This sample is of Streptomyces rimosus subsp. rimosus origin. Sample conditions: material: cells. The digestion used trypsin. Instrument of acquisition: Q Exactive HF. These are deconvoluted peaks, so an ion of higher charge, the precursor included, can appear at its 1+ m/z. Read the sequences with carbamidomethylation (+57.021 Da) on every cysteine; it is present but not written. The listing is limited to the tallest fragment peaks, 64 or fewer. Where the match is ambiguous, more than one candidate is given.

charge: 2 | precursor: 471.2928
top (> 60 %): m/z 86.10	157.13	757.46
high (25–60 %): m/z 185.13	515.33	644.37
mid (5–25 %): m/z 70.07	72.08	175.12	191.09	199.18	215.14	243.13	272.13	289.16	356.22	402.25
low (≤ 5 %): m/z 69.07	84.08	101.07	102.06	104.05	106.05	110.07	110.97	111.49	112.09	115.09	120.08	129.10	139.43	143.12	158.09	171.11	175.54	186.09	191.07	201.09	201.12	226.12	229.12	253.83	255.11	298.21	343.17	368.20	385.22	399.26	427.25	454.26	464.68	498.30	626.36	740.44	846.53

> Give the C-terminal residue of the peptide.
R, that is, arginine.

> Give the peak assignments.
175.12 [y1], 289.16 [y2], 402.25 [y3], 515.33 [y4], 644.37 [y5], 757.46 [y6], 185.13 [b2], 298.21 [b3], 427.25 [b4], 158.09 [y1-NH3], 272.13 [y2-NH3], 385.22 [y3-NH3], 498.30 [y4-NH3], 626.36 [y5-H2O], 157.13 [a2], 399.26 [a4], 215.14 [internal LE-CO], 243.13 [internal LE], 356.22 [internal ILE], 86.10 [Imm-L/I], 102.06 [Imm-E], 112.09 [Imm-R-NH3]

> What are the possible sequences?
AILELLNR [0.99]

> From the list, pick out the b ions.
b2, b3 and b4.